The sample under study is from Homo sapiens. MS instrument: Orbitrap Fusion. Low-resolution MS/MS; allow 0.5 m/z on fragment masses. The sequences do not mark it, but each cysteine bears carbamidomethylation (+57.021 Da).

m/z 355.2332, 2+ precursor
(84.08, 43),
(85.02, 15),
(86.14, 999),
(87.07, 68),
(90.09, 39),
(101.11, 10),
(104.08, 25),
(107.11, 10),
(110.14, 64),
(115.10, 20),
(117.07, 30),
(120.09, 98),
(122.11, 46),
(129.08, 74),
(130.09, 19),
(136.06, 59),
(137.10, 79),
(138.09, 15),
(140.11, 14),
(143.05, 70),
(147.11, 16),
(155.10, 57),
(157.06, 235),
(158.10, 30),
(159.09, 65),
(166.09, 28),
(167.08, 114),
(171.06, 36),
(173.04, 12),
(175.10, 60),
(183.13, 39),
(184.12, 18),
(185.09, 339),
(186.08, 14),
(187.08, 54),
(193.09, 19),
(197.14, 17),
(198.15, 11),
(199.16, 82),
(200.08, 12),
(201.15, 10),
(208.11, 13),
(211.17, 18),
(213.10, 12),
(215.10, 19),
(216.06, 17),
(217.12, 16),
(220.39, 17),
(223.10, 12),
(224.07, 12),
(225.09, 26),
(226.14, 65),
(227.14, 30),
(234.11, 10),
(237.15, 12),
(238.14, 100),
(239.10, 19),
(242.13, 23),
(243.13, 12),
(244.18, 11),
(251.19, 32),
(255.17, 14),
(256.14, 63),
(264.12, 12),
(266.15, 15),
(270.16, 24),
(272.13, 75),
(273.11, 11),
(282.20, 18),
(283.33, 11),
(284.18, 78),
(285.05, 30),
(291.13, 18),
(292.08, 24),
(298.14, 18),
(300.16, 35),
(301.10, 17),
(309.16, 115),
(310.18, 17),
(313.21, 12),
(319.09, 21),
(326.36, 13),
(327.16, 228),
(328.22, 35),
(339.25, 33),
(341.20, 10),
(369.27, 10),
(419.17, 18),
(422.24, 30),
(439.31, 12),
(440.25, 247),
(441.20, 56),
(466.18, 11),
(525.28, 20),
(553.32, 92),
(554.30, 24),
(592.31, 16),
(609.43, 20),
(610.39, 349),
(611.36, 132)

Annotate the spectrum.
y1 +R(+10) 185.09, y2 +A 256.14, y3 +A 327.16, y4 +I 440.25, y5 +L 553.32, y6 +G 610.39, b2 +VG 157.06, b3 +L 270.16, y1-H2O 167.08, y2-H2O 238.14, y3-H2O 309.16, a2 129.08, a3 242.13, immonium L/I 86.14, y4 M+1 441.20, y5 M+1 554.30, y6 M+1 611.36

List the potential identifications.
VGLIAAR(+10)
Assignment confidence: 99%
Lower-ranked matches: none found

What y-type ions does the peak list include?
y1, y2, y3, y4, y5 and y6.

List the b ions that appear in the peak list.
b2 and b3.

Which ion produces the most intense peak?
The peak at m/z 86.14 comes from immonium L/I, that is, the immonium ion of leucine or isoleucine.

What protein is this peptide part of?
Large ribosomal subunit protein uL2 (RPL8, P62917), residues 235 to 241.